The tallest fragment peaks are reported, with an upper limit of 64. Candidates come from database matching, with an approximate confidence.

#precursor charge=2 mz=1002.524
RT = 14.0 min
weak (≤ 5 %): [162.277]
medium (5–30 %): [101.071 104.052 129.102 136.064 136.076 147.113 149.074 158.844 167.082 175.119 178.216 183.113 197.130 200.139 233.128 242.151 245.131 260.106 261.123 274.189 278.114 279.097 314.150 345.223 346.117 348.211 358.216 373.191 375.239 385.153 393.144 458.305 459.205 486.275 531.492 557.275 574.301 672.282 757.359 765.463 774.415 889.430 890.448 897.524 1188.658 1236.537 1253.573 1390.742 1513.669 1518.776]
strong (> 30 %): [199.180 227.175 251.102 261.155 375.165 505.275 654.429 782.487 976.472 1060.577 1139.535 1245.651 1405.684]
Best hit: ILMQLC(+57.02)GQYDQPVLAVR
Match probability: 99%
Modified residues: carbamidomethylation on C6; Molecular formula: C88H146N24O25S2; Explained intensity: 59%; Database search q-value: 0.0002; Observed mass: 2003.033 Da; Stretches of unproven order: G7-Q8, P12-V13
Matched peaks: 251.102: int(YD-CO), 1405.684: y12+, 782.487: y7+, 1245.651: y11+, 654.429: y6+, 227.175: b2+, 199.180: a2+, 1060.577: y9+, 1518.776: y13+, 260.106: int(MQ), 136.076: immonium Y, 373.191: int(LMQ), 175.119: y1+, 458.305: y4+, 279.097: int(YD), 897.524: y8+, 345.223: y3+, 889.430: y15++, 346.117: int(C(+57.02)GQ), 245.131: int(LM), 765.463: y7-NH3+, 274.189: y2+, 242.151: int(QL), 459.205: int(QLC(+57.02)G), 486.275: b4+, 358.216: b3+, 104.052: immonium M, 101.071: immonium Q, 197.130: int(PV)

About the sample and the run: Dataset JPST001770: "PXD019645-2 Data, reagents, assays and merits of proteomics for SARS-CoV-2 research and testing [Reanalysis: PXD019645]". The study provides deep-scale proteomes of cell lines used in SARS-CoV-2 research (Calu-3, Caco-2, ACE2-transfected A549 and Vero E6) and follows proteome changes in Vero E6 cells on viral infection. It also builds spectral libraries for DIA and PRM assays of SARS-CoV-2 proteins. The peptides result from digestion with trypsin. Recorded on Orbitrap Fusion Lumos.